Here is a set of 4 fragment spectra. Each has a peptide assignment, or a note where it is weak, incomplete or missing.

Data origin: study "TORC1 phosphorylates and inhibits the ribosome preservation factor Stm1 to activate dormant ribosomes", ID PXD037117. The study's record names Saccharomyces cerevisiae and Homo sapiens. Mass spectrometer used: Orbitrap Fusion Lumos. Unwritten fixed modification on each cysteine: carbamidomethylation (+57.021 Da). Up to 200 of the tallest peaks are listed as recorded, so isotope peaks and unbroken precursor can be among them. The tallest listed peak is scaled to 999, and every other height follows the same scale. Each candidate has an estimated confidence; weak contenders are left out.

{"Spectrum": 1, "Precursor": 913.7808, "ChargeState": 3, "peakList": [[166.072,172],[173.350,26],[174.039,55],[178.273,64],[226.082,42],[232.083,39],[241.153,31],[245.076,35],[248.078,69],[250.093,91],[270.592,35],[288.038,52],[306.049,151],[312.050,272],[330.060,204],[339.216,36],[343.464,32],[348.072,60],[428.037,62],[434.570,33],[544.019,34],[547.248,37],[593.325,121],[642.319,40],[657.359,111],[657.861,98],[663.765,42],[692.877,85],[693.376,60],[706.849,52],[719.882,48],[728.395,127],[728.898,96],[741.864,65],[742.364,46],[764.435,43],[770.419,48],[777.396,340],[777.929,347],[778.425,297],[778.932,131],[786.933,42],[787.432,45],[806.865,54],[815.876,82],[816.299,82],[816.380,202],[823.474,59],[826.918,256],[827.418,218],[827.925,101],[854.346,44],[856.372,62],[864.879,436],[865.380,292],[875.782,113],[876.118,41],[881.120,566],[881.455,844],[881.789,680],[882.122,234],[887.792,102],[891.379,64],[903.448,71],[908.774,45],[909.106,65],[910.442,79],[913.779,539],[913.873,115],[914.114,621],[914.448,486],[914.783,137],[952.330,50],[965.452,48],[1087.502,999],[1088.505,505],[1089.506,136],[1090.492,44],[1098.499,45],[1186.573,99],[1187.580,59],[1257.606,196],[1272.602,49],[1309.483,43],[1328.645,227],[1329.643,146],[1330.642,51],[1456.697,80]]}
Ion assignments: -
First choice: no peptide assigned

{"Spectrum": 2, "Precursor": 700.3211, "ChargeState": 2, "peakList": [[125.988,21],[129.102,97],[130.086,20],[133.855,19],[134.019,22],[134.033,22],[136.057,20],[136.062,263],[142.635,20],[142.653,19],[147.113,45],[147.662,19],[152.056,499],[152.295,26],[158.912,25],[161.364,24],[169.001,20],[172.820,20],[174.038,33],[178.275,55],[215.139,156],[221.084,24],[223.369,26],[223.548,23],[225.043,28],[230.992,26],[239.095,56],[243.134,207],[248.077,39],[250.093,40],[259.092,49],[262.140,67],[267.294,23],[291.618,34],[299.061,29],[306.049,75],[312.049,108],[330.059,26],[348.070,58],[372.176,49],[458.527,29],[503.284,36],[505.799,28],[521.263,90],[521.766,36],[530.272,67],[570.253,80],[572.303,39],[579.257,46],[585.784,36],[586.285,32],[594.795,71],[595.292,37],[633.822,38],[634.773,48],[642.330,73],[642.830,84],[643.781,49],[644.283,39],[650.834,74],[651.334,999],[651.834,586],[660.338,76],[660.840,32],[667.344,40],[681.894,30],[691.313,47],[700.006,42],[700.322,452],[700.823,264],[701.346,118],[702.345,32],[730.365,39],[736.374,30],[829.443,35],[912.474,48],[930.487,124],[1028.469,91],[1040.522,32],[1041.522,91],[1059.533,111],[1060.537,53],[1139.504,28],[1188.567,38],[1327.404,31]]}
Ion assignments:
y1 147.11
y4 503.28
y9++ 579.26
y10++ 643.78
b2 243.13
y1-H2O 129.10
y1-NH3 130.09
y9-H3PO4 1059.53
y9-H2O 1139.50
y9-H3PO4++ 530.27
y9-H2O++ 570.25
y10-H3PO4 1188.57
y10-H3PO4++ 594.80
y10-H2O++ 634.77
b8-H3PO4 912.47
a2 215.14
precursor-H3PO4++ 651.33
precursor-H2O++ 691.31
precursor++ 700.32
y10-H3PO4++ 13C 595.29
y10++ 13C 644.28
precursor-H3PO4++ 13C 651.83
precursor++ 13C 700.82
y9-H3PO4 13C 1060.54
First choice: LEDEKT(+79.97)TLNEK
Match probability: 50%
Close rivals: LEDEKTT(+79.97)LNEK [25%]; LEEDKT(+79.97)TLNEK [20%]

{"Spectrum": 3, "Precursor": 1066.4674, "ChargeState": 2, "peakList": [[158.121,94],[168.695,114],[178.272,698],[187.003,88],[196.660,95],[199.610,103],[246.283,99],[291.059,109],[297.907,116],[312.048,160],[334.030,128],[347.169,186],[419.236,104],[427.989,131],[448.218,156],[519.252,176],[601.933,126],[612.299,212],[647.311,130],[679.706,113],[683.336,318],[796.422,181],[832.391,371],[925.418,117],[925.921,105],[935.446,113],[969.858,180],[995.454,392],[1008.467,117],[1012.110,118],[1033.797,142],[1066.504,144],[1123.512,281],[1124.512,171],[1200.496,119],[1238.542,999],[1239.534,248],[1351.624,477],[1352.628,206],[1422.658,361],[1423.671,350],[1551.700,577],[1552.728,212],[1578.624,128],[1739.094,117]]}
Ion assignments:
y3 347.17
y4 448.22
y5 519.25
y6 647.31
y8 832.39
y9 995.45
y10 1123.51
y11 1238.54
y12 1351.62
y13 1422.66
y14 1551.70
y17-H3PO4++ 925.42
b6-H3PO4 612.30
b7-H3PO4 683.34
b8-H3PO4 796.42
y17-H3PO4++ 13C 925.92
y10 13C 1124.51
y11 13C 1239.53
y12 13C 1352.63
y13 13C 1423.67
y14 13C 1552.73
First choice: IATS(+79.97)QEAIDQYNAQATGDR
Match probability: 60%
Close rivals: IAT(+79.97)SQEAIDQYNAQATGDR [40%]

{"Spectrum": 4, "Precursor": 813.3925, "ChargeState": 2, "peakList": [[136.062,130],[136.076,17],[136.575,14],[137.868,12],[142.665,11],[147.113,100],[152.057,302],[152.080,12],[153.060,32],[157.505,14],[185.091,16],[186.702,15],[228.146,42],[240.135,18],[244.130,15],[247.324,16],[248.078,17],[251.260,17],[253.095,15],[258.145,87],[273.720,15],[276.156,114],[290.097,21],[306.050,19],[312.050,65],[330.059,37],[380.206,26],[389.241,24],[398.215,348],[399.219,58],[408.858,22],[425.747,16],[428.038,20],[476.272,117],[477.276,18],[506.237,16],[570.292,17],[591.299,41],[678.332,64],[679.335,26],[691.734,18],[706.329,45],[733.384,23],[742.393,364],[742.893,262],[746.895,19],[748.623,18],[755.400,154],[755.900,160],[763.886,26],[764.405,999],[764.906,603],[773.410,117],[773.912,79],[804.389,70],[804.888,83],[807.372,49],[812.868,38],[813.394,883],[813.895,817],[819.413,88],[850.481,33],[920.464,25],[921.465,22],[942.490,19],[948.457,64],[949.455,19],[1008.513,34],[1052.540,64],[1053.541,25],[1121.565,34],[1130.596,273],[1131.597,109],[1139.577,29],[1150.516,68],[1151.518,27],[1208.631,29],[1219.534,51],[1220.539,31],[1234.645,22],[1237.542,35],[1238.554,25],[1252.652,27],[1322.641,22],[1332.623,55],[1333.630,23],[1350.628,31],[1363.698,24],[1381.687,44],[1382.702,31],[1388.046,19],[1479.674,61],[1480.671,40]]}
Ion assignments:
y1 147.11
y2 276.16
y3 389.24
y4 476.27
y5 591.30
y6 678.33
y7 807.37
y8 920.46
y10 1130.60
b2 228.15
b6 706.33
b7 819.41
b8 948.46
b10 1150.52
b11 1237.54
b12 1350.63
b13 1479.67
y2-H2O 258.15
b4-H3PO4 398.22
b8-H3PO4 850.48
b8-H3PO4++ 425.75
b10-H3PO4 1052.54
b11-H3PO4 1139.58
b11-H2O 1219.53
b11-H3PO4++ 570.29
b12-H3PO4 1252.65
b12-H2O 1332.62
b13-H3PO4 1381.69
a12 1322.64
precursor-H3PO4++ 764.41
precursor-H2O++ 804.39
precursor-NH3++ 804.89
precursor++ 813.39
SDS internal 290.10
b4-H3PO4 13C 399.22
y4 13C 477.28
y6 13C 679.34
precursor-H3PO4++ 13C 764.91
precursor++ 13C 813.90
y8 13C 921.47
b8 13C 949.46
b10-H3PO4 13C 1053.54
y10 13C 1131.60
b10 13C 1151.52
b11-H2O 13C 1220.54
b11 13C 1238.55
b12-H2O 13C 1333.63
b13-H3PO4 13C 1382.70
b13 13C 1480.67
First choice: RATS(+79.97)PLLESDSIEK
Match probability: 95%
Close rivals: RAT(+79.97)SPLLESDSIEK [5%]
Formula: C65H113N18O28P
Error: -0.3 ppm